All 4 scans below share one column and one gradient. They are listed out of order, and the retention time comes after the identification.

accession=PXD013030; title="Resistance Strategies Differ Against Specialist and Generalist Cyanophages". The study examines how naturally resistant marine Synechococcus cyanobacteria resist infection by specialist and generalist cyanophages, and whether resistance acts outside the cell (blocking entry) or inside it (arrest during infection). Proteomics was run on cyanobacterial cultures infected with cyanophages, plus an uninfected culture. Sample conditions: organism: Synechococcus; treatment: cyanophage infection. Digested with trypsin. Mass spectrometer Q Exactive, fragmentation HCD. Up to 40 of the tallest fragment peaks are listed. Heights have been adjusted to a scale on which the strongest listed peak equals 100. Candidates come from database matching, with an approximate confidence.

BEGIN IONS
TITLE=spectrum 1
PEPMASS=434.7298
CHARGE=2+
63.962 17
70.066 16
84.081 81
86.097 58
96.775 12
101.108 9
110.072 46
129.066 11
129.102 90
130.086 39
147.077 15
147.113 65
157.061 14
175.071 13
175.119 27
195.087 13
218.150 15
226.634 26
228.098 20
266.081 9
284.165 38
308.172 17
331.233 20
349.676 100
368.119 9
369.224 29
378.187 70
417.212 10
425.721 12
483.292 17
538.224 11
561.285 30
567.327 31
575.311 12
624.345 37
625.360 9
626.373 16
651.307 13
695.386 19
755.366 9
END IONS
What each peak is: 147.113 = y1 +K, 218.150 = y2 +A, 331.233 = y3 +L, 561.285 = y5 +N[+0.9840]D, 349.676 = y6(2+) +H, 755.366 = y7 +G, 378.187 = y7(2+), 308.172 = b3 +LGH, 538.224 = b5 +N[+0.9840]D, 651.307 = b6 +L, 129.102 = y1-H2O, 130.086 = y1-NH3, 425.721 = parent-H2O(2+), 195.087 = internal GH, 368.119 = internal HN[+0.9840]D, 84.081 = imm K-NH3, 86.097 = imm L/I, 101.108 = imm K, 110.072 = imm H
Peptide call: LGHN[+0.9840]DLAK, 95%
Recorded at 46.7 min

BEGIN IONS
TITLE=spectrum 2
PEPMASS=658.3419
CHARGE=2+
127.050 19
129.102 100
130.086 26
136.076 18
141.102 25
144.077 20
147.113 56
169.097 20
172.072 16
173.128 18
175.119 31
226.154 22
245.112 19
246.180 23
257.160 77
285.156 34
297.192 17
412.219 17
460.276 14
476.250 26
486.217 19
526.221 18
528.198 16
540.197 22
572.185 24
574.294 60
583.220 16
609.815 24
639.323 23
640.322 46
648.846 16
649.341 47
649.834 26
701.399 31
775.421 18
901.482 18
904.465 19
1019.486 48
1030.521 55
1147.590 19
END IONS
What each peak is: 147.113 = y1 +K, 246.180 = y2 +V, 460.276 = y4 +DV, 775.421 = y7 +SID, 904.465 = y8 +E, 1019.486 = y9 +D, 1147.590 = y10 +K, 574.294 = y10(2+), 609.815 = y11(2+) +A, 169.097 = b2 +PA, 297.192 = b3 +K, 412.219 = b4 +D, 486.217 = b9(2+), 129.102 = y1-H2O, 130.086 = y1-NH3, 141.102 = a2, 649.341 = parent-H2O(2+), 649.834 = parent-NH3(2+)
Peptide call: PAKDESIDDVVK, 99%
Recorded at 77.0 min

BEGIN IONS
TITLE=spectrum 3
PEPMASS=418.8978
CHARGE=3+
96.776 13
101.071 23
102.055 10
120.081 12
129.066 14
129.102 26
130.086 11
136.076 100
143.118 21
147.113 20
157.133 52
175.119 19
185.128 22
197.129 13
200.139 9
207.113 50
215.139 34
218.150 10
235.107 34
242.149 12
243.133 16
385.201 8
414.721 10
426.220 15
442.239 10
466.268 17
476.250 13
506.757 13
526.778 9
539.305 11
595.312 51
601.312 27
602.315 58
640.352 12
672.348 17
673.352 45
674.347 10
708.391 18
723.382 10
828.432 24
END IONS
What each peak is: 175.119 = y1 +R, 426.220 = y3 +HN, 539.305 = y4 +I, 640.352 = y5 +T, 828.432 = y7 +ST, 414.721 = y7(2+), 185.128 = b2 +AL, 526.778 = y9-H2O(2+), 157.133 = a2, 102.055 = imm E
Peptide call: ALEISTTIHNR, 99%
Recorded at 89.7 min

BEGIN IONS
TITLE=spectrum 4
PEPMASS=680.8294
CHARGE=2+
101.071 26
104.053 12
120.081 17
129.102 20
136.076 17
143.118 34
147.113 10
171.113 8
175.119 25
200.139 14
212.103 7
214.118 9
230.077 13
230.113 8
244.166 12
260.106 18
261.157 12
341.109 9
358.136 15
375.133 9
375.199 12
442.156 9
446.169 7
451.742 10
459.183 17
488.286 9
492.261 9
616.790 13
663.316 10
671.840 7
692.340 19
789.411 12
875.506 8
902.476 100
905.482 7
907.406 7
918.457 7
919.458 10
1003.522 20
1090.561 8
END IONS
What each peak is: 175.119 = y1 +R, 492.261 = y4 +MSV, 692.340 = y6 +AE, 902.476 = y8 +PI, 451.742 = y8(2+), 1003.522 = y9 +T, 230.077 = b2 +DN, 358.136 = b3 +Q, 459.183 = b4 +T, 341.109 = b3-NH3, 442.156 = b4-NH3, 212.103 = internal QT-H2O, 230.113 = internal QT, 101.071 = imm Q, 104.053 = imm M
Peptide call: DNQTPIAEMSVR, 99%
Recorded at 117.8 min